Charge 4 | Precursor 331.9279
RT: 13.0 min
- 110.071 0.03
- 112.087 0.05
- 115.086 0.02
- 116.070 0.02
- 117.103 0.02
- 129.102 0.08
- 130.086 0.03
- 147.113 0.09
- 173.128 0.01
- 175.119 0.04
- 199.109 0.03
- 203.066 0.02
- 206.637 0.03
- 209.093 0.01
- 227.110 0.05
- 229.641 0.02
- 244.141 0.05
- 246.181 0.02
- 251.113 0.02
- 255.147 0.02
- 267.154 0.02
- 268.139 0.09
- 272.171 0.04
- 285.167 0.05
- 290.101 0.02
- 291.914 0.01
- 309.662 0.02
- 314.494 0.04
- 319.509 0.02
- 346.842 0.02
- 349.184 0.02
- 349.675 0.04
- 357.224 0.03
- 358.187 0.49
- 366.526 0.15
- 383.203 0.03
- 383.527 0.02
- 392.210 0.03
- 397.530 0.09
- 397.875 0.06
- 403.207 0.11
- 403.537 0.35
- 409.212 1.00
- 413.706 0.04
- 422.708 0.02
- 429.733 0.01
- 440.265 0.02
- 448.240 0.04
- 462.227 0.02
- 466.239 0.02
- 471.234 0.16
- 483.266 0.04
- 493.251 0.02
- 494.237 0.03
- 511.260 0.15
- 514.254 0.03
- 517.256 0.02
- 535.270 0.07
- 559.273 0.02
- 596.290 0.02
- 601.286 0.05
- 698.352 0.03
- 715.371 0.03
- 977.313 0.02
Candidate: VQRPEPSCRPR - 99%
Modified residues: none
Elemental formula: C54H93N21O16S
Precursor mass error: -0.4 ppm
Bond coverage: 8 of 10
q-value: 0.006
Order not shown by the fragments: S7-R9
Fragment ions: 112.087 [imm. R-NH3] | 175.119 [y1] | 255.147 [y2-NH3] | 272.171 [y2] | 285.167 [int. QR] | 309.662 [y5^2] | 314.494 [y8^3] | 349.184 [y6-H2O^2] | 349.675 [y6-NH3^2] | 358.187 [y6^2] | 366.526 [y9^3] | 383.203 [int. RPE] | 409.212 [y10^3] | 413.706 [y7-H2O^2] | 422.708 [y7^2] | 462.227 [y8-H2O^2] | 471.234 [y8^2] | 511.260 [int. QRPE] | 514.254 [y4-NH3] | 601.286 [y5-NH3] | 715.371 [y6]

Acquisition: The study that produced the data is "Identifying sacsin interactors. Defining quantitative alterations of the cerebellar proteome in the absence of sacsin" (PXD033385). The study's record names Homo sapiens and Mus musculus. The sample: strain: C57BL/6; material: cerebellum; genotype: wild type; extract: whole tissue lysate (8 M urea); method: Orbitrap Exploris 480. Protein cleavage by trypsin. Fragmentation method: HCD.